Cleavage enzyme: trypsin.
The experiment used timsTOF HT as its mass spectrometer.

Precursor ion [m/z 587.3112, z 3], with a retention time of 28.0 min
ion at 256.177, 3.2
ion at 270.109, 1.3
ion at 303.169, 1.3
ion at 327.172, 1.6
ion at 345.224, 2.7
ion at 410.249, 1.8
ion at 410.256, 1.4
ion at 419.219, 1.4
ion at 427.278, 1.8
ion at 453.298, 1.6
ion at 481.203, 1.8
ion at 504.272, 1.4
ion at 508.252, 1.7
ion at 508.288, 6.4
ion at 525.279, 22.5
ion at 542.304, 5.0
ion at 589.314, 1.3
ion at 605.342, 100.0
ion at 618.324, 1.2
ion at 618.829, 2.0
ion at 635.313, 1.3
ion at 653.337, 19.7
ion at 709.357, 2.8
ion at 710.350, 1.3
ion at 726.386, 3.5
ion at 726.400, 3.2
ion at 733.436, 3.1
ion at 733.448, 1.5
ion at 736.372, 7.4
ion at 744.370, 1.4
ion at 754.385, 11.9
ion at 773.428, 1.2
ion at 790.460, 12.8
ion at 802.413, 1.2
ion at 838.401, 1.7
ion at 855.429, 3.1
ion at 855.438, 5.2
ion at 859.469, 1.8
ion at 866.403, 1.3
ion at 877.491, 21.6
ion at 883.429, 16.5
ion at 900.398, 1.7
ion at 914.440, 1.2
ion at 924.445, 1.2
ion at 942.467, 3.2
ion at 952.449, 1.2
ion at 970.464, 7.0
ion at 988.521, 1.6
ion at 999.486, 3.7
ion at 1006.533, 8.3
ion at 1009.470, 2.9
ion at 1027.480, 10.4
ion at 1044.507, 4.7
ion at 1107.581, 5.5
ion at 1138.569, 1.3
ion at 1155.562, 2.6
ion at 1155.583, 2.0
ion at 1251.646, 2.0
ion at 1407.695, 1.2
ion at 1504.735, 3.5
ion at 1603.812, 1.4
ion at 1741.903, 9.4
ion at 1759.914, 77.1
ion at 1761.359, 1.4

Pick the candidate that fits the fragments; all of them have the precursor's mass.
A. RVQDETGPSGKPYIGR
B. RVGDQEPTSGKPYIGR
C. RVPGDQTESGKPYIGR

RVPGDQTESGKPYIGR, candidate C. Matched b and y ion counts: 15 for A, 15 for B and 23 for C.

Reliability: confident, 99%
What each peak is:
m/z 345.224: y3 +IGR
m/z 508.288: y4 +Y
m/z 605.342: y5 +P
m/z 733.436: y6 +K
m/z 790.460: y7 +G
m/z 877.491: y8 +S
m/z 1006.533: y9 +E
m/z 1107.581: y10 +T
m/z 618.324: y11 2+ +Q
m/z 1407.695: y13 +GD
m/z 1504.735: y14 +P
m/z 1603.812: y15 +V
m/z 802.413: y15 2+
m/z 256.177: b2 +RV
m/z 410.249: b4 +PG
m/z 525.279: b5 +D
m/z 653.337: b6 +Q
m/z 327.172: b6 2+
m/z 754.385: b7 +T
m/z 883.429: b8 +E
m/z 970.464: b9 +S
m/z 1027.480: b10 +G
m/z 1155.583: b11 +K
m/z 773.428: y7-NH3
m/z 988.521: y9-H2O
m/z 508.252: b5-NH3
m/z 736.372: b7-H2O
m/z 866.403: b8-NH3
m/z 952.449: b9-H2O
m/z 1009.470: b10-H2O
m/z 726.386: a7
m/z 855.429: a8
m/z 942.467: a9
m/z 999.486: a10
m/z 1759.914: prec
m/z 270.109: int PGD